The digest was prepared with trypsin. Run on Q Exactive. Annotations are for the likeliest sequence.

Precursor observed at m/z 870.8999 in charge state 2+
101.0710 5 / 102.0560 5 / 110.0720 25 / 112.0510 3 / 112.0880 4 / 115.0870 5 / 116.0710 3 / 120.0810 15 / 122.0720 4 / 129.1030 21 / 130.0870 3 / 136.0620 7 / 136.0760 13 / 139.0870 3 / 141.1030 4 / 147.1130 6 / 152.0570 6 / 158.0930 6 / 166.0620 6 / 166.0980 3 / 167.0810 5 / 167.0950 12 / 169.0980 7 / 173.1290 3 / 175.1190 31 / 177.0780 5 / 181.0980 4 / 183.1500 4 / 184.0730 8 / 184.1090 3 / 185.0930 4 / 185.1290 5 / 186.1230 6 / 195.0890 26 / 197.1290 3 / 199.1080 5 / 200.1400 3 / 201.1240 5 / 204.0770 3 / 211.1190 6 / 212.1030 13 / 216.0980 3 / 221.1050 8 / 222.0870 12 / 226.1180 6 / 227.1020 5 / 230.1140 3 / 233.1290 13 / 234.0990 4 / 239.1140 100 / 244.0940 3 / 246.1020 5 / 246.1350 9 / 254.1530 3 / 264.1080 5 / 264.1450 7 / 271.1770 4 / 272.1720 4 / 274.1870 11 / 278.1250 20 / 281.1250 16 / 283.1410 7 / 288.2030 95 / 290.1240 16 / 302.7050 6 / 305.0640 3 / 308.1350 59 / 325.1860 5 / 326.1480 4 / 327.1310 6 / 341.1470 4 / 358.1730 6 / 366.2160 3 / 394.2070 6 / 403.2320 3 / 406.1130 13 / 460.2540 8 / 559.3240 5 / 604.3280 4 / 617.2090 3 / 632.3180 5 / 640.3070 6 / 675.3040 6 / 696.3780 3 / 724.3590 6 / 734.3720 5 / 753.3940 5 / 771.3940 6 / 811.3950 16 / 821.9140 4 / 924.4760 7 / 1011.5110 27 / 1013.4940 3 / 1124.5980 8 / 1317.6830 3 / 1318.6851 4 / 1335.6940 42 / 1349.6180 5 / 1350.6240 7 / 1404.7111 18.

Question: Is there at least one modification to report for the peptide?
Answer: Yes. To be listed: phosphorylation on S3.

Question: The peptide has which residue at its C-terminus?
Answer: Residue: arginine (R).

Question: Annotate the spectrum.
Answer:
239.1140	b2
288.2030	y2
308.1350	b3-H3PO4
1335.6940	y12
175.1190	y1
1011.5110	y9
110.0720	imm(H)
1404.7111	y13-H3PO4
811.3950	y7
212.1030	int(PN)
406.1130	b3
136.0760	imm(Y)
1124.5980	y10
221.1050	b2-H2O
924.4760	y8
158.0930	y1-NH3
771.3940	y14-H3PO4++
211.1190	a2
724.3590	y6
201.1240	int(IS)
632.3180	b6-H3PO4
325.1860	int(PNI)
821.9140	p-H3PO4++
271.1770	y2-NH3
1318.6851	y12-H2O isotope
112.0880	imm(R-NH3)
403.2320	y3
1317.6830	y12-H2O
184.1090	int(PN-CO)
305.0640	int(HS[Phospho])
617.2090	b5
173.1290	int(IS-CO)

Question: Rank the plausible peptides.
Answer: THS[Phospho]PNISISSAYDLR (secure, 99%)